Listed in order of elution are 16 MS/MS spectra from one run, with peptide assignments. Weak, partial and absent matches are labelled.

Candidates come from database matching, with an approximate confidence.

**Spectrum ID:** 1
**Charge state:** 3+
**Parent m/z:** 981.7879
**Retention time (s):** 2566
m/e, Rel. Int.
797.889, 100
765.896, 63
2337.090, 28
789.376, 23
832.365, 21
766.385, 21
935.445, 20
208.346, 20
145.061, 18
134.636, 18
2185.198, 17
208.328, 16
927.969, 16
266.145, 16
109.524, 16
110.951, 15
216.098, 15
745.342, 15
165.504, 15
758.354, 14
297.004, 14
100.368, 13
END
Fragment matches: 832.365 is y7 | 797.889 is y14++ | 935.445 is y17++ | 145.061 is b2 | 216.098 is b3 | 765.896 is y14-CH4SO++ | 789.376 is y14-NH3++
Match: SGASGPENFQVGSMPPAQQQITSGQM[Oxidation]HR
ID confidence: doubtful, 35%
Alternatives: other (leaning, 65%)

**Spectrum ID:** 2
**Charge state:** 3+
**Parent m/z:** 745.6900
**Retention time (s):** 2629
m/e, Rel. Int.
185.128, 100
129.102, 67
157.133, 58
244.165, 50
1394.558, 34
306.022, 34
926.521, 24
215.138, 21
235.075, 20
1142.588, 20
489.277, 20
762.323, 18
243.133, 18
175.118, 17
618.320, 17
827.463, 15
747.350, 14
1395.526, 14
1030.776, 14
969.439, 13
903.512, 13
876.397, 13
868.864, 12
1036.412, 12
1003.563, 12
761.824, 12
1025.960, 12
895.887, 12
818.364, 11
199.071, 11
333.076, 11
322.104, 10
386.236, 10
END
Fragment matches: 175.118 is y1 | 489.277 is y5 | 618.320 is y6 | 876.397 is y8 | 1394.558 is y12 | 761.824 is y13++ | 818.364 is y14++ | 185.128 is b2 | 895.887 is y16-NH3++ | 157.133 is a2 | 215.138 is int. TI | 243.133 is int. LE | 762.323 is y13++ isotope
Match: LALEATIKDNEC[Carbamidomethyl]EEESGGIR at M+1
ID confidence: tentative, 60%
Alternatives: LALEATIKDN[Deamidated]EC[Carbamidomethyl]EEESGGIR (doubtful, 15%); other (doubtful, 25%)
Either deamidation, or the instrument picked a heavier isotope.

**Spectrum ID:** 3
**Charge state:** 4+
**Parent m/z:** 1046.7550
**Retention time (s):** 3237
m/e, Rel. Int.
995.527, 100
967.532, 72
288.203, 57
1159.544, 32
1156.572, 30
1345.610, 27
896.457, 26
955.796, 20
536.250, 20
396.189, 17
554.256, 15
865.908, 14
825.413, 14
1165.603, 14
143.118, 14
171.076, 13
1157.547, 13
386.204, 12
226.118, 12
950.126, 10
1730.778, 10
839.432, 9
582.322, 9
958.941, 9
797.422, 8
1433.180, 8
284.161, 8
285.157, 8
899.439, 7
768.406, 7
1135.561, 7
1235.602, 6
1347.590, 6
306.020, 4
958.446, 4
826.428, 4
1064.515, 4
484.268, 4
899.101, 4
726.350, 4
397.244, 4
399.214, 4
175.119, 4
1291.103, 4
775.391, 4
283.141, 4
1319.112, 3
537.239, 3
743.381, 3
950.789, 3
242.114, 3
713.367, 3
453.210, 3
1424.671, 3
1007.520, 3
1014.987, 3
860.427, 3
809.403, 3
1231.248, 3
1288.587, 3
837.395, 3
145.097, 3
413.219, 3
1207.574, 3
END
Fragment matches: 175.119 is y1 | 1007.520 is y9 | 1064.515 is y10 | 386.204 is b4 | 958.446 is y17-NH3++ | 1319.112 is b24-NH3++ | 958.941 is y17-NH3++ isotope
Match: KAADWLFSADVSRPPGSTVYTC[Carbamidomethyl]MLNHRGGTESDLTVSR at M+2
ID confidence: doubtful, 30%
Alternatives: KAADWLFSADVSRPPGSTVYTC[Carbamidomethyl]MLN[Deamidated]HRGGTESDLTVSR at M+1 (doubtful, 25%); SATTAMPPPVPNGNLHQHDPQDLRHNGNVVVAGRPSC[Carbamidomethyl]SR (doubtful, 5%); other (tentative, 40%)

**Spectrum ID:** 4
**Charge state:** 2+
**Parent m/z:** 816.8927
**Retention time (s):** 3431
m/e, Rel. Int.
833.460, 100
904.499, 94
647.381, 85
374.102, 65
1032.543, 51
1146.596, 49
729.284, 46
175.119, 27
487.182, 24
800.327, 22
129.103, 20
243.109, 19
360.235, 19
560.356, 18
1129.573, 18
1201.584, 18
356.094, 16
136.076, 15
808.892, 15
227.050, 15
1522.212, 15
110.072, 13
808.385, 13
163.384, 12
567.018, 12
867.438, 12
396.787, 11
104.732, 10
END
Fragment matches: 175.119 is y1 | 360.235 is y3 | 560.356 is y5 | 647.381 is y6 | 833.460 is y7 | 904.499 is y8 | 1032.543 is y9 | 1146.596 is y10 | 374.102 is b3 | 487.182 is b4 | 729.284 is b6 | 800.327 is b7 | 1129.573 is y10-NH3 | 227.050 is b2-H2O | 356.094 is b3-H2O | 808.385 is parent-NH3++ | 243.109 is int. NQ | 808.892 is parent-NH3++ isotope
Match: C[Pyro-carbamidomethyl]TELNQAWSSLGKR
ID confidence: leaning, 75%
Alternatives: other (doubtful, 25%)

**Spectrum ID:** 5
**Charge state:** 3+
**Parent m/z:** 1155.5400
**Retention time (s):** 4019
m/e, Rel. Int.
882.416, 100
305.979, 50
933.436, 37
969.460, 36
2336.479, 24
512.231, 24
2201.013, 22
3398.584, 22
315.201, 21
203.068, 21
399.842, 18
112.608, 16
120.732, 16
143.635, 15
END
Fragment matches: 315.201 is y3 | 882.416 is y8 | 969.460 is y9 | 933.436 is b9 | 203.068 is int. DS | 512.231 is int. PGEID
Match: GADDGRFTLPGEIDIDSISYEELSPPDEEPAK at M+2
ID confidence: tentative, 60%
Alternatives: other (tentative, 40%)

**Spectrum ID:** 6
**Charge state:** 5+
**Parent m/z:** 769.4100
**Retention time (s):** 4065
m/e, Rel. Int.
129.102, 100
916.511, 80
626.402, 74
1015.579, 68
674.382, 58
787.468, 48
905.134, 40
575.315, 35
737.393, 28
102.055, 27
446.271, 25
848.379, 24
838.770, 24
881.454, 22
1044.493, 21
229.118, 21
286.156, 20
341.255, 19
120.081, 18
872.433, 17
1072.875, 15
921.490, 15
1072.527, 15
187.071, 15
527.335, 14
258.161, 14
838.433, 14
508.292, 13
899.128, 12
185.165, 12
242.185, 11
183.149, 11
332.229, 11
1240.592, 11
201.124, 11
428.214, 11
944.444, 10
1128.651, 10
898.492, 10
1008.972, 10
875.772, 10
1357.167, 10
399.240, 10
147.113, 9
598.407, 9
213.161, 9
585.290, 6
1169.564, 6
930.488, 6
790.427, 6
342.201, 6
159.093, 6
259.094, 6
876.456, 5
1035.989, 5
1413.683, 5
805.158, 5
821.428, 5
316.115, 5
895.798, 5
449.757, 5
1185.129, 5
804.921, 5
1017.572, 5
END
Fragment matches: nothing assigned
Match: unidentified

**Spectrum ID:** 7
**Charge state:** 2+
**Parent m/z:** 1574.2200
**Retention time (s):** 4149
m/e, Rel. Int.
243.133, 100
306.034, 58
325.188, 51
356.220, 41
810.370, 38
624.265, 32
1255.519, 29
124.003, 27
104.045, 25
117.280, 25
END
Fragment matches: 624.265 is y5 | 810.370 is y7 | 1255.519 is y11 | 243.133 is b2 | 356.220 is b3 | 325.188 is int. PVQ
Match: ELLENPVQPINDMSYFGC[Carbamidomethyl]LDSVM[Oxidation]ENSK at M+2
ID confidence: tentative, 45%
Alternatives: ELLEN[Deamidated]PVQPINDMSYFGC[Carbamidomethyl]LDSVM[Oxidation]ENSK at M+1 (doubtful, 5%); other (tentative, 50%)
Either deamidation, or the instrument picked a heavier isotope.

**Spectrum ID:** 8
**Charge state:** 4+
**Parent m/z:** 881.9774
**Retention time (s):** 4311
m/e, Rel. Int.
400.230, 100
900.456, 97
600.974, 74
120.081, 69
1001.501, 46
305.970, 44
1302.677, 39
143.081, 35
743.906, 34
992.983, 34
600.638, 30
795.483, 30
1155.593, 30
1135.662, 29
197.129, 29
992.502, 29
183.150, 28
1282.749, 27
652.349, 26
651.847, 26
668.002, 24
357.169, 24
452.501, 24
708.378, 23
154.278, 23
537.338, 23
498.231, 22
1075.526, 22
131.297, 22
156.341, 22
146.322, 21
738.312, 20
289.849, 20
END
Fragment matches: 400.230 is y4 | 795.483 is y8 | 1155.593 is y12 | 1302.677 is y13 | 651.847 is y13++ | 708.378 is y14++ | 743.906 is y15++ | 1001.501 is y19++ | 668.002 is y19+++ | 143.081 is b2 | 992.502 is y19-H2O++ | 992.983 is y19-NH3++ | 197.129 is int. VP | 537.338 is int. PIVNL | 120.081 is imm F | 652.349 is y13++ isotope
Match: AAVPIVNLKDELLFP[Oxidation]SWEALFSGSEGPLKPGAR
ID confidence: doubtful, 30%
Alternatives: AAVPIVNLKDELLFPSW[Oxidation]EALFSGSEGPLKPGAR (doubtful, 5%); other (leaning, 65%)
Too few site-determining ions to place the modification firmly.

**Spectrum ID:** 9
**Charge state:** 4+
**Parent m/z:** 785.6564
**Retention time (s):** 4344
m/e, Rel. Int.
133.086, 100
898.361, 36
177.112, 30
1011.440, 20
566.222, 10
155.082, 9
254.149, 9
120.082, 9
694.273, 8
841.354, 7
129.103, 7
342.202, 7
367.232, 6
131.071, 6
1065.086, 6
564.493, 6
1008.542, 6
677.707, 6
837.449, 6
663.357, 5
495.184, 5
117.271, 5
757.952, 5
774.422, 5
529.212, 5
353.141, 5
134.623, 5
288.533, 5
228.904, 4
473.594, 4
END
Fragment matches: 495.184 is y3 | 566.222 is y4 | 694.273 is y5 | 841.354 is y6 | 898.361 is y7 | 1011.440 is y8 | 155.082 is b2 | 254.149 is b3 | 367.232 is b4 | 1008.542 is b18++ | 1065.086 is b19++ | 120.082 is imm F
Match: [Delta:H(2)C(2)]-AGVLAHLEEERDLKITDVIIGFQAC[Carbamidomethyl]C[Carbamidomethyl]R
ID confidence: doubtful, 35%
Alternatives: other (leaning, 65%)

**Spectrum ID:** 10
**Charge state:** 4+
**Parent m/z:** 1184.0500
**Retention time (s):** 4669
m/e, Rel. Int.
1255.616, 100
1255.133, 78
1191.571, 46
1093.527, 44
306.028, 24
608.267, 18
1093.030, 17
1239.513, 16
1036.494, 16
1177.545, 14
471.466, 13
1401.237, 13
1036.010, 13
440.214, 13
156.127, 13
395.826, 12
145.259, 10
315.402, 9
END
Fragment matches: 608.267 is y5 | 1239.513 is y11 | 1036.010 is b17++ | 1093.527 is b18++ | 1191.571 is b20++ | 1255.616 is b21++ | 440.214 is int. N[Deamidated]PVQ
Match: EC[Carbamidomethyl]DNALRELETVRELLEN[Deamidated]PVQPINDM[Oxidation]SYFGC[Carbamidomethyl]LDSVMENSK at M+1
ID confidence: doubtful, 20%
Alternatives: EC[Carbamidomethyl]DNALRELETVRELLENPVQPINDM[Oxidation]SYFGC[Carbamidomethyl]LDSVMENSK at M+2 (doubtful, 15%); EC[Carbamidomethyl]DN[Deamidated]ALRELETVRELLENPVQPINDM[Oxidation]SYFGC[Carbamidomethyl]LDSVMENSK at M+1 (doubtful, 10%); other (tentative, 55%)
Either deamidation, or the instrument picked a heavier isotope.

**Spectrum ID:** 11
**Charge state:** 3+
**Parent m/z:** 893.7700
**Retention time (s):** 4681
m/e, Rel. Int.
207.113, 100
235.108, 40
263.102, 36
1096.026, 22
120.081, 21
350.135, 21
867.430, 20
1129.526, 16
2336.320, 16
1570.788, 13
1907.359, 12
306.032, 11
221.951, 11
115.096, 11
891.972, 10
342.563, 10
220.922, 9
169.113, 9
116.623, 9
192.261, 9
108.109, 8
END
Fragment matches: 1570.788 is y13 | 891.972 is y15++ | 235.108 is b2 | 350.135 is b3 | 207.113 is a2 | 263.102 is int. FD | 120.081 is imm F
Match: SFDAC[Carbamidomethyl]QWLVEYFISSEGRELIK at M+2
ID confidence: tentative, 55%
Alternatives: SFDAC[Carbamidomethyl]Q[Deamidated]WLVEYFISSEGRELIK at M+1 (doubtful, 5%); other (tentative, 40%)
Either deamidation, or the instrument picked a heavier isotope.

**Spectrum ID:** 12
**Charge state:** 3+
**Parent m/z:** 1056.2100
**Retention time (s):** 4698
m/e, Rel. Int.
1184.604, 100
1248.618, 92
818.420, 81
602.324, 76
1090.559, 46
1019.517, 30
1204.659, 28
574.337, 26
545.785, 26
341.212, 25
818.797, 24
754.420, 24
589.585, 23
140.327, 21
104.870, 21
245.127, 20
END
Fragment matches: 574.337 is y6 | 818.420 is y8 | 1248.618 is y11 | 1019.517 is b9 | 1090.559 is b10 | 545.785 is b10++ | 602.324 is b11++ | 754.420 is y8-CH4SO | 245.127 is int. PF
Match: EQNGHQLLVALVGDSLLEPFWPM[Oxidation]GTGIAR at M+2
ID confidence: tentative, 40%
Alternatives: EQNGHQLLVALVGDSLLEPFWP[Oxidation]MGTGIAR at M+2 (doubtful, 20%); other (tentative, 40%)
Too few site-determining ions to place the modification firmly.

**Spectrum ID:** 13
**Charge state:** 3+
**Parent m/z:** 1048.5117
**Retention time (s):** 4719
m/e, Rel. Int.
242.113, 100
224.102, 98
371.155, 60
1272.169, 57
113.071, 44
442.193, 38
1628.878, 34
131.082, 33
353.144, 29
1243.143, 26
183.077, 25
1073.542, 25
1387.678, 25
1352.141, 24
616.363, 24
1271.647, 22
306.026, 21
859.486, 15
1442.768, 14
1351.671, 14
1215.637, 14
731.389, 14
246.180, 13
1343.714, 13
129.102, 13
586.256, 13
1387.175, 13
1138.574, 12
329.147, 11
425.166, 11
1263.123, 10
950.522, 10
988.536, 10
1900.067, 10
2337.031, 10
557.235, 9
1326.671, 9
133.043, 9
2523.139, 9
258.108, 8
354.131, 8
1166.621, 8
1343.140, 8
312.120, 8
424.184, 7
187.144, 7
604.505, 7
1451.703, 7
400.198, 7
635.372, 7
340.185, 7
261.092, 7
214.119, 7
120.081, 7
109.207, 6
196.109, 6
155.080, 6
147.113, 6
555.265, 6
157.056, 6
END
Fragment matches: 147.113 is y1 | 246.180 is y2 | 616.363 is y5 | 731.389 is y6 | 859.486 is y7 | 988.536 is y8 | 1215.637 is y10 | 1343.714 is y11 | 1442.768 is y12 | 1628.878 is y14 | 1900.067 is y17 | 950.522 is y17++ | 1073.542 is y19++ | 1243.143 is y22++ | 1271.647 is y23++ | 1351.671 is y24++ | 1387.175 is y25++ | 1451.703 is y26++ | 242.113 is b2 | 371.155 is b3 | 442.193 is b4 | 129.102 is y1-H2O | 1326.671 is y11-NH3 | 1263.123 is y23-NH3++ | 1343.140 is y24-NH3++ | 224.102 is b2-H2O | 353.144 is b3-H2O | 354.131 is b3-NH3 | 424.184 is b4-H2O | 425.166 is b4-NH3 | 214.119 is a2 | 155.080 is int. GP | 258.108 is int. QE | 261.092 is int. EM | 329.147 is int. QEA | 340.185 is int. PLE | 586.256 is int. PLEMD | 133.043 is imm C(cam) | 1387.678 is y25++ isotope
Match: [Acetyl]-AQEAC[Carbamidomethyl]GPLEMDSALSVVQNLEKDLQEVK
ID confidence: leaning, 75%
Alternatives: other (doubtful, 25%)

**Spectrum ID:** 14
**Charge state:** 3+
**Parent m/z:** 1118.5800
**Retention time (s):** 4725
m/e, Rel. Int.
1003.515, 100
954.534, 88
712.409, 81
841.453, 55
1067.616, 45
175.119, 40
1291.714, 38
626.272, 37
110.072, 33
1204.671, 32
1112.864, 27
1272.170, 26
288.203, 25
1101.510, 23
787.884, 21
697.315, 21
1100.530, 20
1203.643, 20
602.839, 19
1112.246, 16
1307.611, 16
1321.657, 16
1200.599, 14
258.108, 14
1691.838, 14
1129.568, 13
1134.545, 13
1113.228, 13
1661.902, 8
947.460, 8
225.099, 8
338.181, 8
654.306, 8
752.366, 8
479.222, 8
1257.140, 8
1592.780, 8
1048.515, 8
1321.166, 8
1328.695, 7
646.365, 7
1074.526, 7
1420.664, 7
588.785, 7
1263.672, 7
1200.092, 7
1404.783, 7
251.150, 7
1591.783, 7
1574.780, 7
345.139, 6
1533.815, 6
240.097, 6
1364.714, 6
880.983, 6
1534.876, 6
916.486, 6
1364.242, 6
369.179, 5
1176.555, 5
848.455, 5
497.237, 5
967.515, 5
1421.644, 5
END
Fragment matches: 175.119 is y1 | 712.409 is y7 | 841.453 is y8 | 954.534 is y9 | 1067.616 is y10 | 1204.671 is y11 | 602.839 is y11++ | 1291.714 is y12 | 646.365 is y12++ | 1404.783 is y13 | 1533.815 is y14 | 1263.672 is y23++ | 1200.599 is b22++ | 1257.140 is b23++ | 1321.657 is b24++ | 369.179 is b4-H2O | 497.237 is b5-H2O | 626.272 is b6-H2O | 697.315 is b7-H2O | 947.460 is b9-H2O | 1048.515 is b10-H2O | 1176.555 is b11-H2O | 588.785 is b11-H2O++ | 1307.611 is b12-H2O | 654.306 is b12-H2O++ | 1420.664 is b13-H2O | 1592.780 is b15-H2O | 1691.838 is b16-H2O | 225.099 is int. SH | 240.097 is int. QE-H2O | 251.150 is int. LH | 258.108 is int. QE | 338.181 is int. ISH | 345.139 is int. SQE | 110.072 is imm H
Match: EGISQEALHTQMLTAVQ[Ammonia-loss]EISHLIEPLANAAR
ID confidence: leaning, 65%
Alternatives: other (doubtful, 35%)

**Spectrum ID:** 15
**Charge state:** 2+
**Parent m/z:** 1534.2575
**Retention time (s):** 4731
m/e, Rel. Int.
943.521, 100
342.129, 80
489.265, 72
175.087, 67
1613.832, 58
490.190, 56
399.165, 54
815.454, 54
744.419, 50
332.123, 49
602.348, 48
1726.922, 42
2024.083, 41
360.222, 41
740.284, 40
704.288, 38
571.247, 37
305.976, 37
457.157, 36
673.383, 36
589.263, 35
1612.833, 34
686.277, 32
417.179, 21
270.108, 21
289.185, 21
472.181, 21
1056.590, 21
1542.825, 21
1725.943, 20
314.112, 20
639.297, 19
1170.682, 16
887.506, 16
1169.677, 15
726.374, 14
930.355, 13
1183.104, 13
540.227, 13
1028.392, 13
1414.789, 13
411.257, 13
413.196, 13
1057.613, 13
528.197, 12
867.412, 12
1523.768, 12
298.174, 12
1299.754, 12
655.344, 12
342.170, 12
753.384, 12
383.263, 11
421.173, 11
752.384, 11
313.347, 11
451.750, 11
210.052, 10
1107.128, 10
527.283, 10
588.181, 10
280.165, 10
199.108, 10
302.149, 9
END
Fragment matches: 289.185 is y3 | 360.222 is y4 | 489.265 is y5 | 602.348 is y6 | 673.383 is y7 | 744.419 is y8 | 815.454 is y9 | 943.521 is y11 | 1056.590 is y12 | 1169.677 is y13 | 1612.833 is y17 | 1725.943 is y18 | 490.190 is b4 | 589.263 is b5 | 704.288 is b6 | 270.108 is b3-H2O | 472.181 is b4-H2O | 571.247 is b5-H2O | 686.277 is b6-H2O | 199.108 is int. PT | 280.165 is int. PTV-H2O | 298.174 is int. PTV | 302.149 is int. W[Oxidation]V | 314.112 is int. EW[Oxidation]-H2O | 332.123 is int. EW[Oxidation] | 342.129 is int. DPE | 411.257 is int. PTVI | 457.157 is int. DPED | 540.227 is int. PEDPT | 639.297 is int. PEDPTV | 1170.682 is y13 isotope | 1613.832 is y17 isotope
Match: GTEW[Oxidation]VDPEDPTVIAENELLGAAAAIEAAAK
ID confidence: leaning, 75%
Alternatives: other (doubtful, 25%)

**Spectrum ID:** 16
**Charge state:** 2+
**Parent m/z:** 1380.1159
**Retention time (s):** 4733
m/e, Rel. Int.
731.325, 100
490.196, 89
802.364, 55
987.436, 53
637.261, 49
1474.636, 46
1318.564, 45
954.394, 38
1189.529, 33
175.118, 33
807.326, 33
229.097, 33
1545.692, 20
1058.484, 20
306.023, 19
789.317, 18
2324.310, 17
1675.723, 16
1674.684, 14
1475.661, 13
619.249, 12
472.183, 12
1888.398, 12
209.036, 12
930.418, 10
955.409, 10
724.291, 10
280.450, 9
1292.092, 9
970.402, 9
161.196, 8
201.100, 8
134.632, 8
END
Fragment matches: 175.118 is y1 | 731.325 is y6 | 802.364 is y7 | 930.418 is y8 | 987.436 is y9 | 1058.484 is y10 | 1189.529 is y11 | 1318.564 is y12 | 1474.636 is y14 | 1545.692 is y15 | 490.196 is b4 | 637.261 is b5 | 724.291 is b6 | 229.097 is b2-H2O | 472.183 is b4-H2O | 619.249 is b5-H2O | 807.326 is b7-H2O | 954.394 is b8-H2O
Match: [Acetyl]-FGQDFSTFLEAGVEMAGQAPSQEDR
ID confidence: fairly confident, 90%
Alternatives: -
Protein: Talin-1 (TLN1, Q9Y490)

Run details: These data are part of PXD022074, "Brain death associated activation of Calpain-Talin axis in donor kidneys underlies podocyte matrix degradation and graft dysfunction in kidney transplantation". Sampled organism(s): Homo sapiens. Conditions of this sample: run type: fraction series; material: kidney cortex biopsy, pooled; fraction: gel slice 04. The peptides come from proteins digested with trypsin. Source instrument: Q Exactive HF.